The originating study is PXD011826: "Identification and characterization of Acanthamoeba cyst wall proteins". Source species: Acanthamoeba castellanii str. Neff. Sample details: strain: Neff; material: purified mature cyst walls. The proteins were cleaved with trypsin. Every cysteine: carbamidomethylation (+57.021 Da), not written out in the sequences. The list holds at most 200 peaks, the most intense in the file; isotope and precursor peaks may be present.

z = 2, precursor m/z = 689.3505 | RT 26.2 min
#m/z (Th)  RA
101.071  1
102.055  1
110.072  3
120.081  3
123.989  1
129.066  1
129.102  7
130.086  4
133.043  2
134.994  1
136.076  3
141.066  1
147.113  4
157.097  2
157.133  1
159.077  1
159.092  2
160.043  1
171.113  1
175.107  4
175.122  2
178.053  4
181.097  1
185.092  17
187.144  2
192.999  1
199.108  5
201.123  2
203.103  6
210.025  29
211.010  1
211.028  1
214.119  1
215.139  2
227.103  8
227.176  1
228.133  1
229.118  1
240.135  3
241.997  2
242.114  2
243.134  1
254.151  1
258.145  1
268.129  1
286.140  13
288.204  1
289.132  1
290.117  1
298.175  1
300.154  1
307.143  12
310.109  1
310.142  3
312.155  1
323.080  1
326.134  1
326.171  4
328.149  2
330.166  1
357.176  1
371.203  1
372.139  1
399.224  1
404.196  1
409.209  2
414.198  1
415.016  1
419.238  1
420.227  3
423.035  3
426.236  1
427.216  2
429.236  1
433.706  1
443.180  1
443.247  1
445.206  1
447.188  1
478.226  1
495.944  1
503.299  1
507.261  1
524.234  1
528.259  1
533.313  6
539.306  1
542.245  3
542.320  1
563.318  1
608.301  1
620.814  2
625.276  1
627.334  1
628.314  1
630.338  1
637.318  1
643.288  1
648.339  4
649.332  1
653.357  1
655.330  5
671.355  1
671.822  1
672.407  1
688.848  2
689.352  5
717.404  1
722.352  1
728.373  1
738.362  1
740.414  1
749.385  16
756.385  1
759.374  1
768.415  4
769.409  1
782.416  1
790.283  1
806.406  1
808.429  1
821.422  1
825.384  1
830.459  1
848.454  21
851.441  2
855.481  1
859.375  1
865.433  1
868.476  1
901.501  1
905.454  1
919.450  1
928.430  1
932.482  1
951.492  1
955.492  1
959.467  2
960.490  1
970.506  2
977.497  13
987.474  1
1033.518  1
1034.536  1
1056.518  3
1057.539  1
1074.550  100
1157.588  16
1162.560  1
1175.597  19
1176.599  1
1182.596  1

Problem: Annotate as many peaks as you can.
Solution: E immonium 102.06, y_1-H2O 129.10, y_1-NH3 130.09, C(cam) immonium 133.04, y_1 147.11, internal TP-CO 171.11, a_2 175.11, internal TP-H2O 181.10, b_2-H2O 185.09, internal TP 199.11, internal VT 201.12, b_2 203.10, internal PE 227.10, internal LI 227.18, internal EV 229.12, b_3-H2O 286.14, y_2-H2O 289.13, y_2-NH3 290.12, internal TTP 300.15, y_2 307.14, internal TPE-H2O 310.14, internal EVT-H2O 312.16, internal PEV 326.17, internal TPE 328.15, internal EVT 330.17, y_3 420.23, internal TPEV 427.22, internal VTDL 429.24, internal TDLI 443.25, y_4 533.31, internal PEVTD 542.25, y_5 648.34, internal PEVTDL 655.33, precursor²⁺ 689.35, y_6 749.39, y_7 848.45, y_8 977.50, y_9 1074.55, y_10-H2O 1157.59, y_10 1175.60, y_10 13C 1176.60

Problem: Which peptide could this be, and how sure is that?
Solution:
1. TTTPEVTDLICK: near certain

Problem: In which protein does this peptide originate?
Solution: Ribosomal protein S15, putative (ACA1_174430, L8HHU3), residues 28 to 39.

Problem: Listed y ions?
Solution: y1, y2, y3, y4, y5, y6, y7, y8, y9 and y10.

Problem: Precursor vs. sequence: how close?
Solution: Expected m/z 689.3501; deviation +0.5 ppm.